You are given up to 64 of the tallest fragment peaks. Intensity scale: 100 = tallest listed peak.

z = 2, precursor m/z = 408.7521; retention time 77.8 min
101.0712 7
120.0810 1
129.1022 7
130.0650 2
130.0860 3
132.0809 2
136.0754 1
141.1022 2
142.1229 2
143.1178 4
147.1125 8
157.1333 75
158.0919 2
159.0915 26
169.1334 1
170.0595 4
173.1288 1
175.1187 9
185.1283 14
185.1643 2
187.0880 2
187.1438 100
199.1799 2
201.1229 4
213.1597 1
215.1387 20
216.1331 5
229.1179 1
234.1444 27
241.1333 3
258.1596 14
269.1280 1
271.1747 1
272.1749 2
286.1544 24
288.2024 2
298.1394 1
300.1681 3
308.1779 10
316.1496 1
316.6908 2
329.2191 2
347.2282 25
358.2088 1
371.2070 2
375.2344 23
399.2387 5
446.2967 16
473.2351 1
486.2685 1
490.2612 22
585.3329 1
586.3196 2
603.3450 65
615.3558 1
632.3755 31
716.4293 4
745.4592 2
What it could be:
- ALWVISK: 0.99
Chemical formula: C40H65N9O9
Calculated mass: 815.4905 Da
Precursor error: -1.1 ppm
Explained intensity: 55%
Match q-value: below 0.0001
Organism: Mus musculus
Peak assignments:
a2: 157.1333
y5: 632.3755
y2: 234.1444
imm. W: 159.0915
y3: 347.2282
internal-WV: 286.1544
y4-NH3^2+: 215.1387
y4: 446.2967
b2: 185.1283
internal-WV-CO: 258.1596
y5-NH3^2+: 308.1779
y1: 147.1125
y1-H2O: 129.1022
internal-LWV: 399.2387
y2-H2O: 216.1331
internal-IS: 201.1229
y1-NH3: 130.0860
internal-LW: 300.1681
internal-VI-CO: 185.1643
b3: 371.2070
internal-LW-CO: 272.1749
y6: 745.4592
y5^2+: 316.6908
y3-H2O: 329.2191
internal-WVIS: 486.2685
internal-IS-CO: 173.1288
internal-VI: 213.1597
Apparently also in the isolation window: TLLDSLR, 2+, precursor 409.24. Ions: y1 175.1187, y2 288.2024, y3 375.2344, y4 490.2612, y5 603.3450, y6 716.4293

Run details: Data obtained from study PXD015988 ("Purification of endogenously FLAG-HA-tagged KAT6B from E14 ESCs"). Material from Mus musculus was analysed. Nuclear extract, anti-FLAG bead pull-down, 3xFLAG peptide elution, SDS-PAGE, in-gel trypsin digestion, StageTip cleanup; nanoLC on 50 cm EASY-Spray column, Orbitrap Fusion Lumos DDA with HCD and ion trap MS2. The sample: strain: E14 embryonic stem cells; material: nuclear extract; genotype: endogenous N-terminal FLAG-HA-tagged Kat6b; treatment: FLAG affinity purification, bait KAT6B; extract: anti-FLAG pull-down eluate, in-gel trypsin digest. Protease for the digest: trypsin. These are HCD spectra acquired on Orbitrap Fusion Lumos.